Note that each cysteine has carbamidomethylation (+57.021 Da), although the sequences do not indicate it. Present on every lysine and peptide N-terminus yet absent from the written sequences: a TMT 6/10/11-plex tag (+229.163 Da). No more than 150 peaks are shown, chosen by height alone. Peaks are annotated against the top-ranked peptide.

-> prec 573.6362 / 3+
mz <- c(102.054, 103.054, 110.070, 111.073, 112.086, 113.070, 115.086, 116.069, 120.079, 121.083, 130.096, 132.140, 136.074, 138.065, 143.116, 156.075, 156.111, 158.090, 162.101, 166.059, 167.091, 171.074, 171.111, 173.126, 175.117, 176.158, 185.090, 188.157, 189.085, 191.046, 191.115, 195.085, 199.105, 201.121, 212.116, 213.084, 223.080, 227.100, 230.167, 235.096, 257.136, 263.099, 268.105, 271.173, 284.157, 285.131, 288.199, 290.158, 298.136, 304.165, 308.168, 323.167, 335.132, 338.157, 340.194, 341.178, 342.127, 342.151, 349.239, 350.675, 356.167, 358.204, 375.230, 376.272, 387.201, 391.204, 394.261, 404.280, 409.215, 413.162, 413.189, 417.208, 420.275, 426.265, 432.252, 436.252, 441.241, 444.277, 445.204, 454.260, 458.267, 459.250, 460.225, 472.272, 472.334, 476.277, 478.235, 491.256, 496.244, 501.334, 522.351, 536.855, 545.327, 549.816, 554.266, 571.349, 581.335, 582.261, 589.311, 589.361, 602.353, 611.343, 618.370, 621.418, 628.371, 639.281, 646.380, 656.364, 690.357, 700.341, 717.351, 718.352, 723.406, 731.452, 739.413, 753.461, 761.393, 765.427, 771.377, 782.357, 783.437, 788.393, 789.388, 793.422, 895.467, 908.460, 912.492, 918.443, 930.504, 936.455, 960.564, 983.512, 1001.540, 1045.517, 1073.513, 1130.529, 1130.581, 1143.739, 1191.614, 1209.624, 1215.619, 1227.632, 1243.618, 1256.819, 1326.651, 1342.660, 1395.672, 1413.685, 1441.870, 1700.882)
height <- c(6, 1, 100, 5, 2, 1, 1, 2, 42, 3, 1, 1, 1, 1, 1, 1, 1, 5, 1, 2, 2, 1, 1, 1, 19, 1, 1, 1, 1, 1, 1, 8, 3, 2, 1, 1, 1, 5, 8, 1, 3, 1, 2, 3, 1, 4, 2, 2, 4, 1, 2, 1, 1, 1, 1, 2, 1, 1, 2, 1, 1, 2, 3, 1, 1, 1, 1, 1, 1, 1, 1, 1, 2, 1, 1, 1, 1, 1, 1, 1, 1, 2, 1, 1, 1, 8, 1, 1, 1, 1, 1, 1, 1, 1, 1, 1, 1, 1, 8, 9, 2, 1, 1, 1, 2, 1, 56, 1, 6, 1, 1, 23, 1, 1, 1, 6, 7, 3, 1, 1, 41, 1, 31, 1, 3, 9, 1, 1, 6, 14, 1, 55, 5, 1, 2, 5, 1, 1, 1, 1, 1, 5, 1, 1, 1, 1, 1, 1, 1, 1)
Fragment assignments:
* 102.054 = imm(E)
* 110.070 = imm(H)
* 111.073 = imm(H) M+1
* 112.086 = imm(R-NH3)
* 120.079 = imm(F)
* 121.083 = imm(F) M+1
* 143.116 = int(GL-CO)
* 158.090 = y1-NH3
* 167.091 = int(HG-CO)
* 171.074 = int(TS-H2O)
* 171.111 = int(GL)
* 173.126 = int(SL-CO)
* 175.117 = y1
* 185.090 = int(DP-CO)
* 189.085 = int(TS)
* 195.085 = int(HG)
* 199.105 = int(PE-CO)
* 201.121 = int(SL)
* 213.084 = int(DP)
* 227.100 = int(PE)
* 230.167 = whole tag
* 257.136 = int(FH-CO)
* 271.173 = y2-NH3
* 285.131 = int(FH)
* 288.199 = y2
* 298.136 = int(PEA)
* 308.168 = int(HGL)
* 342.127 = int(DPE)
* 342.151 = int(FHG)
* 349.239 = a1
* 356.167 = int(AFH)
* 358.204 = y3-NH3
* 375.230 = y3
* 409.215 = int(HGLT)
* 413.162 = int(DPEA)
* 413.189 = int(AFHG)
* 445.204 = int(PEAF)
* 458.267 = y4-H2O
* 459.250 = y4-NH3
* 476.277 = y4
* 571.349 = y5-H2O
* 582.261 = int(PEAFH)
* 589.311 = b3
* 589.361 = y5
* 628.371 = y6-H2O
* 639.281 = int(PEAFHG)
* 646.380 = y6
* 690.357 = a4
* 700.341 = b4-H2O
* 718.352 = b4
* 761.393 = a5
* 765.427 = y7-H2O
* 771.377 = b5-H2O
* 783.437 = y7
* 789.388 = b5
* 908.460 = a6
* 912.492 = y8-H2O
* 918.443 = b6-H2O
* 930.504 = y8
* 936.455 = b6
* 1001.540 = y9
* 1045.517 = a7
* 1073.513 = b7
* 1130.529 = b8
* 1130.581 = y10
* 1209.624 = y11-H2O
* 1215.619 = a9
* 1227.632 = y11
* 1243.618 = b9
* 1326.651 = b10-H2O
* 1342.660 = y12
* 1413.685 = b11-H2O
Assignment: FDPEAFHGLTSLR (prob. 99%)
Modified residues: only the fixed ones; Molecular formula: C76[13C]4H120N19[15N]O22; Calculated monoisotopic mass: 1717.8991 Da; Protein match: Cell adhesion molecule-related/down-regulated by oncogenes (V9GVF2); Protein's organism: Nematostella vectensis; Precursor neutral mass: 1717.887 Da

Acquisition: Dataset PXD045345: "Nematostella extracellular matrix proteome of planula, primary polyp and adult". Sample organism: Nematostella vectensis. Experimental condition: material: decellularized mesoglea (extracellular matrix). Protease for the digest: trypsin. The mass spectrometer was Q Exactive.